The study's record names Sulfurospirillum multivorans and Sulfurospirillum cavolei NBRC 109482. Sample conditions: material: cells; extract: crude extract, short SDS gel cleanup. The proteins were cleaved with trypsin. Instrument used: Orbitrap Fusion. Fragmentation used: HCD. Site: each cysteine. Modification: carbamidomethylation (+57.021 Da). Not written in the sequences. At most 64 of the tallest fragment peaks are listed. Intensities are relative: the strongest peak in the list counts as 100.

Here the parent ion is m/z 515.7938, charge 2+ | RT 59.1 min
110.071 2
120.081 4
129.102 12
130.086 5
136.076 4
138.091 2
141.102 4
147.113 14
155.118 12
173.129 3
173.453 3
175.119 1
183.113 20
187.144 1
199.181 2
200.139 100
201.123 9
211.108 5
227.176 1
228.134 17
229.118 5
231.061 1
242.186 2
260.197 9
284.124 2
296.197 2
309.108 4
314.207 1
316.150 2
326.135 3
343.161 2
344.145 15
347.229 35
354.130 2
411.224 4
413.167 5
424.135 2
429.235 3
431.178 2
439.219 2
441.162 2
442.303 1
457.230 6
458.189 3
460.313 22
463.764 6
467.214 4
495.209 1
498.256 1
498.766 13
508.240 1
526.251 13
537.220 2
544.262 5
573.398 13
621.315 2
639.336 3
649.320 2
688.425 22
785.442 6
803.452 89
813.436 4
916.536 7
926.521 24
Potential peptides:
* NLDDIISLK	99%
PTMs: none
Calculated monoisotopic mass: 1029.5706 Da
Precursor mass error: +2.3 ppm
Intensity explained: 76%
Bond coverage: 8 of 8
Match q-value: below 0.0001
Source protein: 1-(5-phosphoribosyl)-5-[(5-phosphoribosylamino)methylideneamino] imidazole-4-carboxamide isomerase (hisA, A0AA86AQ78)
Protein's organism: Sulfurospirillum multivorans
Neutral mass: 1029.573 Da
Residues the ladder does not order: none
Identified fragments: 147.113 is y1, 260.197 is y2, 347.229 is y3, 460.313 is y4, 573.398 is y5, 688.425 is y6, 803.452 is y7, 916.536 is y8, 228.134 is b2, 343.161 is b3, 458.189 is b4, 129.102 is y1-18, 130.086 is y1-17, 242.186 is y2-18, 442.303 is y4-18, 785.442 is y7-18, 211.108 is b2-17, 326.135 is b3-17, 441.162 is b4-17, 200.139 is a2, 173.129 is int IS-28, 183.113 is int IS-18, 199.181 is int II-28, 201.123 is int IS, 227.176 is int II, 229.118 is int LD, 231.061 is int DD, 296.197 is int IIS-18, 314.207 is int IIS, 344.145 is int LDD, 429.235 is int DIIS, 457.230 is int LDDI